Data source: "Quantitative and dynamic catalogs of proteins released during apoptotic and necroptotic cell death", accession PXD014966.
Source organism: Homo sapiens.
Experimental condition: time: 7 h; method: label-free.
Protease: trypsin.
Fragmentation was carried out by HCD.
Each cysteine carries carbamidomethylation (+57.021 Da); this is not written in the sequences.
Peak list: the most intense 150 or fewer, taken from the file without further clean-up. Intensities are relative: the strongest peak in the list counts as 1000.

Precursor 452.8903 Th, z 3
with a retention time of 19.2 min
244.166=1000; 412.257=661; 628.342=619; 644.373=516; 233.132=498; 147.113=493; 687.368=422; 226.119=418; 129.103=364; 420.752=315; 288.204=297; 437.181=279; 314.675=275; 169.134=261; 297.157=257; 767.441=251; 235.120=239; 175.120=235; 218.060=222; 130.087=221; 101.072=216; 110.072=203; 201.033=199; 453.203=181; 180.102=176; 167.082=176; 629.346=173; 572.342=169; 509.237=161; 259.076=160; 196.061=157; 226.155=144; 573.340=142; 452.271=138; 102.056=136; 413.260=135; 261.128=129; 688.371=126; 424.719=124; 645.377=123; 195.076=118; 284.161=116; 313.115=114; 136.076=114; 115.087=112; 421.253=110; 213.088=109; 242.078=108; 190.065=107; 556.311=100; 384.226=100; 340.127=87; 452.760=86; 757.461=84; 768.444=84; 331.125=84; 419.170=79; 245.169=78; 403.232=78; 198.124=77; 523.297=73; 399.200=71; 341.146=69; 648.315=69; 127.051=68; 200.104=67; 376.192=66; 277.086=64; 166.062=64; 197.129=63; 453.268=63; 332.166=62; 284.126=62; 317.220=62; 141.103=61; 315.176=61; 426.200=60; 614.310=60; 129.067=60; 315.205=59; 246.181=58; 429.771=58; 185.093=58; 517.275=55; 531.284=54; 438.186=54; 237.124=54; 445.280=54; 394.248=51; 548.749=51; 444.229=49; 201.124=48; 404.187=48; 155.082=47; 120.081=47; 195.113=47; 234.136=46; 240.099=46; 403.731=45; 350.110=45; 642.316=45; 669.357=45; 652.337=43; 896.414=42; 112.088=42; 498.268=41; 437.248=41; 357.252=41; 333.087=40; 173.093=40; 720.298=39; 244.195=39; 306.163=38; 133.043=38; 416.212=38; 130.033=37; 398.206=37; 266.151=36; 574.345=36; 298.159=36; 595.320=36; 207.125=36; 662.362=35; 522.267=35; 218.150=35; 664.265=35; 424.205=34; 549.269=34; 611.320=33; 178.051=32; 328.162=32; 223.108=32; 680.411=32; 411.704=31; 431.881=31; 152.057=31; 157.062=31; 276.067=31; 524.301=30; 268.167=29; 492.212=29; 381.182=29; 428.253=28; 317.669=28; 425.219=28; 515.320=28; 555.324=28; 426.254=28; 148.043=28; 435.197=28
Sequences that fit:
#1 PQAPDPHSDPPAK 0.98
Modifications: none; Molecular formula: C59H89N17O20; Calculated monoisotopic mass: 1355.6470 Da; Intensity explained: 25%; Backbone bonds with an ion: 9 of 12; From protein: Transmembrane protein C1orf162 (C1orf162, Q8NEQ5); Protein positions: 97-109; Precursor neutral mass: 1355.649 Da
Interpreted peaks: 147.113 y_1 | 218.150 y_2 | 315.205 y_3 | 412.257 y_4 | 614.310 y_6 | 376.192 y_7++ | 424.719 y_8++ | 226.119 b_2 | 297.157 b_3 | 509.237 b_5 | 129.103 y_1-H2O | 130.087 y_1-NH3 | 201.124 y_2-NH3 | 394.248 y_4-H2O | 492.212 b_5-NH3 | 198.124 a_2 | 266.151 internal PPA | 284.126 internal APD | 340.127 internal HSD | 437.181 internal DPHS | 101.072 immonium Q | 110.072 immonium H | 298.159 b_3 isotope | 413.260 y_4 isotope | 425.219 y_8++ isotope | 438.186 internal DPHS isotope